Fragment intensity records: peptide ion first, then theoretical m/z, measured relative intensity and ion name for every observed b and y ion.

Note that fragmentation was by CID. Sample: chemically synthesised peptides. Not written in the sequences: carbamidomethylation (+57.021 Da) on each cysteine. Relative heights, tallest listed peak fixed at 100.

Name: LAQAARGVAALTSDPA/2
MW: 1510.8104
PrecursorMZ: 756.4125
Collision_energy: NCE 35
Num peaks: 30
302.135 12 y3
313.187 1 b3
384.224 2 b4
389.167 5 y4
455.261 4 b5
490.214 38 y5
511.809 7 b11(2+)
562.333 7 b12(2+)
603.298 31 y6
605.849 2 b13(2+)
611.362 7 b6
663.362 47 b14(2+)
664.352 5 y14(2+)
668.384 5 b7
674.336 23 y7
699.870 4 y15(2+)
711.889 22 b15(2+)
745.373 16 y8
767.452 33 b8
838.489 37 b9
901.463 5 y10
909.526 52 b10
1022.611 100 b11
1057.564 2 y11
1123.658 27 b12
1128.601 3 y12
1199.638 2 y13
1210.690 14 b13
1325.717 90 b14
1327.696 3 y14

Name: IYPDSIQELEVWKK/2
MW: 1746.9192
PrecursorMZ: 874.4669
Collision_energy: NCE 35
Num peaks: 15
461.287 2 y3
560.355 3 y4
630.353 7 y10(2+)
689.350 3 b6
736.393 100 y12(2+)
802.482 3 y6
817.925 10 y13(2+)
931.525 3 y7
1059.583 6 y8
1172.667 1 y9
1188.578 1 b10
1259.699 3 y10
1287.647 2 b11
1471.779 8 y12
1473.726 2 b12

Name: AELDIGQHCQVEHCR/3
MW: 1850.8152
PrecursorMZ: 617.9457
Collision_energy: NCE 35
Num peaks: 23
201.087 8 b2
314.171 3 b3
335.150 1 y2
429.198 7 b4
472.209 5 y3
494.708 3 y7(2+)
512.729 2 b9(2+)
542.282 5 b5
563.237 8 y8(2+)
576.759 3 b10(2+)
599.304 6 b6
601.251 6 y4
627.267 1 y9(2+)
655.777 63 y10(2+)
700.320 3 y5
712.320 39 y11(2+)
759.344 1 b13(2+)
769.833 62 y12(2+)
826.375 100 y13(2+)
828.378 2 y6
839.359 1 b14(2+)
890.896 1 y14(2+)
988.409 1 y7

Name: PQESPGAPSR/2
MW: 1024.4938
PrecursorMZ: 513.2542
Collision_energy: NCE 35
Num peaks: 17
175.119 27 y1
226.119 52 b2
292.661 4 y6(2+)
355.161 38 b3
359.204 39 y3
430.241 5 y4
442.193 39 b4
464.728 12 y9(2+)
487.262 18 y5
539.246 4 b5
584.315 93 y6
596.267 4 b6
667.305 12 b7
671.347 59 y7
800.390 100 y8
851.389 5 b9
928.448 4 y9

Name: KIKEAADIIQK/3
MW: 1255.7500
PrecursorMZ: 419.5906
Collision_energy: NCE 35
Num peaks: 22
147.113 20 y1
242.186 12 b2
251.173 4 y4(2+)
275.171 8 y2
285.684 4 b5(2+)
321.203 12 b6(2+)
370.281 40 b3
378.716 32 b7(2+)
379.724 8 y7(2+)
388.255 60 y3
435.258 12 b8(2+)
444.245 4 y8(2+)
491.800 16 b9(2+)
499.324 20 b4
501.340 40 y4
508.293 24 y9(2+)
555.830 32 b10(2+)
564.835 100 y10(2+)
570.361 20 b5
616.366 28 y5
641.398 4 b6
687.404 8 y6

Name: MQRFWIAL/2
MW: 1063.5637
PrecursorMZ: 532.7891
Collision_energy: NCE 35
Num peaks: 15
203.139 24 y2
260.106 3 b2
316.223 7 y3
375.181 4 b5(2+)
403.240 3 y6(2+)
416.207 8 b3
431.723 18 b6(2+)
467.269 100 y7(2+)
502.302 5 y4
563.276 6 b4
649.371 4 y5
749.355 23 b5
805.472 11 y6
862.439 83 b6
933.531 18 y7

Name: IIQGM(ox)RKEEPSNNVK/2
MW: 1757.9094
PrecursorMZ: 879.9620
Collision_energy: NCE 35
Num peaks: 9
658.352 100 y6
757.375 22 b13(2+)
766.878 11 y13(2+)
787.394 33 y7
806.909 67 b14(2+)
843.487 11 b7
916.437 11 y8
972.530 33 b8
1101.572 100 b9

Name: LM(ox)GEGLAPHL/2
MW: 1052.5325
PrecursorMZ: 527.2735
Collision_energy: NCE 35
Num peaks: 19
261.127 17 b2
269.161 13 y2
318.148 3 b3
366.214 33 y3
368.703 14 y7(2+)
397.214 2 y8(2+)
437.251 45 y4
447.191 23 b4
461.726 47 b9(2+)
470.731 27 y9(2+)
504.212 7 b5
550.335 5 y5
607.356 29 y6
617.296 17 b6
688.333 9 b7
736.399 5 y7
793.420 100 y8
922.445 2 b9
940.456 3 y9

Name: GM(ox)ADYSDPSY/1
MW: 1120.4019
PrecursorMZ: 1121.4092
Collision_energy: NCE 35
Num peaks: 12
366.166 13 y3
391.128 4 b4
481.193 8 y4
554.192 25 b5
568.225 6 y5
641.224 11 b6
731.288 9 y6
756.250 100 b7
846.315 7 y7
853.303 2 b8
917.352 10 y8
940.335 33 b9

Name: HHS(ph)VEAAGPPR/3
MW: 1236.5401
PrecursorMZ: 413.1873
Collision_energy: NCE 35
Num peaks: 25
175.119 3 y1
185.116 10 y3(2+)
213.627 7 y4(2+)
249.145 14 y5(2+)
271.100 2 b4(2+)
272.172 9 y2
275.125 4 b2
284.664 13 y6(2+)
335.621 31 b5(2+)
349.185 7 y7(2+)
369.224 53 y3
371.139 98 b6(2+)
398.719 12 y8(2+)
406.658 84 b7(2+)
426.246 100 y4
435.169 71 b8(2+)
483.695 2 b9(2+)
497.283 40 y5
532.221 2 b10(2+)
541.192 3 b4
568.320 19 y6
670.234 13 b5
741.272 13 b6
812.309 3 b7
869.330 1 b8